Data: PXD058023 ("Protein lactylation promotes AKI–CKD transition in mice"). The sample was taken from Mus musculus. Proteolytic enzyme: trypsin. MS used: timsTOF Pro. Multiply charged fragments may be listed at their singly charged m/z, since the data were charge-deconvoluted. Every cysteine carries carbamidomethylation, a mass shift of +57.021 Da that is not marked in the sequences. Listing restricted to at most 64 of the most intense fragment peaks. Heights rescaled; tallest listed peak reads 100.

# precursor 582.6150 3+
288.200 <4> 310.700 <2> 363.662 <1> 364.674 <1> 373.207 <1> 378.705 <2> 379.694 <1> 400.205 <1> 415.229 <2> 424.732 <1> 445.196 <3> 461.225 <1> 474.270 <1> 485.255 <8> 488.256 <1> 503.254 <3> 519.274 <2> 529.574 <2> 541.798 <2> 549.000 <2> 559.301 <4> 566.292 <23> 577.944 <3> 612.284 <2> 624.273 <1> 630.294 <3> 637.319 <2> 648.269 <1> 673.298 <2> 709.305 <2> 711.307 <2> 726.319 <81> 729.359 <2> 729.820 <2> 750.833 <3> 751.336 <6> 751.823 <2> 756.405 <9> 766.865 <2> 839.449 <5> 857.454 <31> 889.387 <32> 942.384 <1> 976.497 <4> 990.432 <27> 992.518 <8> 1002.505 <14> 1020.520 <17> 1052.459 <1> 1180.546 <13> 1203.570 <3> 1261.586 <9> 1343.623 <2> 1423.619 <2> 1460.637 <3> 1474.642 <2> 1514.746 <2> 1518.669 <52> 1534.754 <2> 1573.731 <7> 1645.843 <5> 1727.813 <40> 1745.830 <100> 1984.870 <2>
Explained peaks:
ion	m/z
y2	288.200
y4	566.292
y5	726.319
y5(2+)	363.662
y6	889.387
y6(2+)	445.196
y7	990.432
y9	1261.586
y10(2+)	711.307
y11	1518.669
b4	485.255
b6	756.405
b6(2+)	378.705
b7	857.454
b8	1020.520
b9	1180.546
b10	1343.623
b11(2+)	729.820
y5-17	709.305
y11-18(2+)	750.833
b7-18	839.449
b8-18	1002.505
a8	992.518
prec	1745.830
int. GK[+86.0368]T	373.207
int. PCGK[+86.0368]T	630.294
Sequence: KVPCGK[+86.0368]TYCYDLR (0.90)
Modifications: hydroxyisobutyrylation on K6
Formula: C76H120N20O23S2
Error: -2.6 ppm
Backbone bonds with an ion: 9 of 12
From protein: Mitochondrial carrier homolog 2 (Mtch2, Q791V5)
Taxon: Mus musculus
Residues the ladder does not order: K1-V2, G5-K6, L12-R13